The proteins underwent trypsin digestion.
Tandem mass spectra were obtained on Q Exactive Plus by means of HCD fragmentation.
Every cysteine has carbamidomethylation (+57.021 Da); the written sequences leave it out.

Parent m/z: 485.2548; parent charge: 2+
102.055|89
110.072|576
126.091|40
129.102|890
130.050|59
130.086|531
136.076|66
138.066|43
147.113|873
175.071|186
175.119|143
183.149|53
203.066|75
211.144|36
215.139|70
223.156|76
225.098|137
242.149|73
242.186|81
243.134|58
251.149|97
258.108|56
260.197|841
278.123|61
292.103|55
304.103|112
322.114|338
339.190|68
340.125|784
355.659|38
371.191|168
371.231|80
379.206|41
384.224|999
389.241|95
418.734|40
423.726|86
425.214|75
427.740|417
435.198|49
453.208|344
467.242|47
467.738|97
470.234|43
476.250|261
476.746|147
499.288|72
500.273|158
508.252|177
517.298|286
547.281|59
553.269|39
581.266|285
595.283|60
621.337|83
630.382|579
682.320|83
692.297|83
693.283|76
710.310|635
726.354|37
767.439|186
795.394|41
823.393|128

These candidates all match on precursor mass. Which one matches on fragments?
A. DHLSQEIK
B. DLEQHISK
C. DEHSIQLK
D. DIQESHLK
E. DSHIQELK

E (DSHIQELK).

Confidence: very strong, 99%
Interpreted peaks: 102.055: Imm-E | 110.072: Imm-H | 129.102: y1-H2O | 130.086: y1-NH3 | 147.113: y1 | 175.071: a2 | 203.066: b2 | 215.139: EL-CO internal | 223.156: HI-CO internal | 225.098: SH internal | 242.149: IQ internal | 242.186: y2-H2O | 243.134: EL internal | 251.149: HI internal | 258.108: QE internal | 260.197: y2 | 322.114: b3-H2O | 340.125: b3 | 355.659: b6++ | 371.191: IQE internal | 371.231: y3-H2O | 379.206: HIQ internal | 384.224: y6++ | 389.241: y3 | 418.734: y7-H2O++ | 425.214: a4 | 427.740: y7++ | 435.198: b4-H2O | 453.208: b4 | 476.250: prec-H2O++ | 499.288: y4-H2O | 500.273: y4-NH3 | 508.252: HIQE internal | 517.298: y4 | 553.269: a5 | 581.266: b5 | 630.382: y5 | 682.320: a6 | 692.297: b6-H2O | 693.283: b6-NH3 | 710.310: b6 | 767.439: y6 | 795.394: a7 | 823.393: b7